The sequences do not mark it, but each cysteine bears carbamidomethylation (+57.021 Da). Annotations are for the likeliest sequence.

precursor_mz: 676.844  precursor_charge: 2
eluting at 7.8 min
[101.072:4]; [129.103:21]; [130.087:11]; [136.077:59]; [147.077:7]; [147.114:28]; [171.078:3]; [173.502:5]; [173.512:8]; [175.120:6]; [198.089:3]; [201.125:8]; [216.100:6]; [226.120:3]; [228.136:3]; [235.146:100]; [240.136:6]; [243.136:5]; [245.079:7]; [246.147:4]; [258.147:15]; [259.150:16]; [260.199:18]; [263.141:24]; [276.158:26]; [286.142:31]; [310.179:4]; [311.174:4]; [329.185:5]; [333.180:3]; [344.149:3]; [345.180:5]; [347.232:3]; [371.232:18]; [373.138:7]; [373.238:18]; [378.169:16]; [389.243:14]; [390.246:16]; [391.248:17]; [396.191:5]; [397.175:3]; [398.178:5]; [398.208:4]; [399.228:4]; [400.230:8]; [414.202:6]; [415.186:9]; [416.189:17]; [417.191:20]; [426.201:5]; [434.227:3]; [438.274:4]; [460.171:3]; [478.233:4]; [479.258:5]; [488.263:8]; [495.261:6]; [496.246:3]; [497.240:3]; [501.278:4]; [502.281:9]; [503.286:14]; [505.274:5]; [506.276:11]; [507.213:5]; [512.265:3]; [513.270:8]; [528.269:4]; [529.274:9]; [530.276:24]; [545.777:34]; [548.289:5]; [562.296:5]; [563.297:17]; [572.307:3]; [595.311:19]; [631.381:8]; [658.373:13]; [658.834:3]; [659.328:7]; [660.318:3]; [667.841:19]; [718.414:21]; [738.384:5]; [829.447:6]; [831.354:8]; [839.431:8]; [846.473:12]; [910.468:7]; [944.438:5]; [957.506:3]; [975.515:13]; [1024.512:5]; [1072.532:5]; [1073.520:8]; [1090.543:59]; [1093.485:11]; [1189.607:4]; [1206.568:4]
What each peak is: {"101.072": "imm(Q)", "129.103": "y1-H2O", "130.087": "y1-NH3", "136.077": "imm(Y)", "147.114": "y1", "198.089": "QS-H2O internal", "216.100": "QS internal", "235.146": "a2", "243.136": "EL internal", "245.079": "DE internal", "260.199": "y2", "263.141": "b2", "344.149": "VDE internal", "371.232": "y3-H2O", "373.138": "DEQ internal", "378.169": "b3", "389.243": "y3", "417.191": "b7-NH3(2+)", "460.171": "DEQS internal", "479.258": "y8-H2O(2+)", "488.263": "y8(2+)", "503.286": "y4", "507.213": "b4", "545.777": "y9(2+)", "595.311": "y10(2+)", "631.381": "y5", "667.841": "parent-H2O(2+)", "718.414": "y6", "829.447": "y7-NH3", "846.473": "y7", "957.506": "y8-H2O", "975.515": "y8", "1072.532": "y9-H2O", "1073.520": "y9-NH3", "1090.543": "y9", "1093.485": "b9", "1189.607": "y10", "1206.568": "b10"}
Shortlist:
* YVDEQSKNELK (high)
Mods: none
Molecular formula: C58H93N15O22
Intensity explained: 57%
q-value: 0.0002
Protein: Small ribosomal subunit protein uS9A (RPS16A, P0CX51)
Organism: Saccharomyces cerevisiae
Neutral mass: 1351.673 Da
Stretches of unproven order: none

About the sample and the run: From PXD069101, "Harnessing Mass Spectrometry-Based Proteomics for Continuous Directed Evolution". Taxon: Saccharomyces cerevisiae. Yeast OrthoRep populations carrying the Arabidopsis methionine synthases AtMS1 or AtMS2 were continuously evolved under rising selenomethionine in methionine-free medium. Label-free untargeted proteomics compared evolved with unevolved (starter) populations of each enzyme to assess target enzyme abundance and host methionine metabolic adaptation. Experimental condition: method: nano C18 LC, Orbitrap Fusion DDA, label-free. The enzyme used for digestion was trypsin. Note that fragmentation was by HCD.